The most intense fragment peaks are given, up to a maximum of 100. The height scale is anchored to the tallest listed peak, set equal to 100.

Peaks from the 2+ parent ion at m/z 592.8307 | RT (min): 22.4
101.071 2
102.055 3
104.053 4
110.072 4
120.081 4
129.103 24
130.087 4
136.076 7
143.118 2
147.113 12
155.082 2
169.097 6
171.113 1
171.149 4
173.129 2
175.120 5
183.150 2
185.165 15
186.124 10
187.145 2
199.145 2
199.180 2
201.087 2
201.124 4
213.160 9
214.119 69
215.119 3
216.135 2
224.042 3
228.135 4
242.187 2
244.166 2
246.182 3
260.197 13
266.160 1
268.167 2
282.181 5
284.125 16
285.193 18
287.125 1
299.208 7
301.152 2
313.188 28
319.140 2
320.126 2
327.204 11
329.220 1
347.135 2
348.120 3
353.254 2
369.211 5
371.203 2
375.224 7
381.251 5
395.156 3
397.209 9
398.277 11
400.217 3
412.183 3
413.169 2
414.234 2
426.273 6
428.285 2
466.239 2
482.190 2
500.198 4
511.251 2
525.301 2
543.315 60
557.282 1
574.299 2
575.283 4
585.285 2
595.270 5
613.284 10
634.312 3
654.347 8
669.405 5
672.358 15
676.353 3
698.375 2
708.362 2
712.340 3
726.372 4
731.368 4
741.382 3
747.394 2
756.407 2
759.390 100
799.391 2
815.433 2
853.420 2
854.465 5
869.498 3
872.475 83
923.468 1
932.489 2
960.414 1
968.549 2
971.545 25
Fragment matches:
- 147.113: y1 +K
- 260.197: y2 +I
- 375.224: y3 +D
- 543.315: y5 +PA
- 672.358: y6 +E
- 759.390: y7 +S
- 872.475: y8 +L
- 971.545: y9 +V
- 214.119: b3 +GGV
- 313.188: b4 +V
- 426.273: b5 +L
- 129.103: y1-H2O
- 130.087: y1-NH3
- 242.187: y2-H2O
- 525.301: y5-H2O
- 654.347: y6-H2O
- 741.382: y7-H2O
- 854.465: y8-H2O
- 186.124: a3
- 285.193: a4
- 398.277: a5
- 169.097: internal PA
- 171.149: internal VV-CO
- 173.129: internal LS-CO
- 185.165: internal VL-CO
- 199.145: internal VV
- 201.124: internal LS
- 213.160: internal VL
- 284.125: internal PAD
- 397.209: internal PADI
- 413.169: internal EPAD
- 102.055: Imm-E
Putative peptide: GGVVLSEPADIK, 99%
Mods: none | Error: +1.7 ppm | Matched intensity: 74% | Backbone bonds with an ion: 8 of 11

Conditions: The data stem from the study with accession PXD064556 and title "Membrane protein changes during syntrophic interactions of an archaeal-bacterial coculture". Species listed for the study: Nitratidesulfovibrio vulgaris str. Hildenborough and Methanococcus maripaludis S2. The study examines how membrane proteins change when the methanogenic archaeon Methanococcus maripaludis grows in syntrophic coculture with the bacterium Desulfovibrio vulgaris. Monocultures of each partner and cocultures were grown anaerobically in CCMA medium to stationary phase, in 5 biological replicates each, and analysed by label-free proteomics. The sample was digested using trypsin. Fragmentation by HCD; spectra measured on Orbitrap Exploris 480.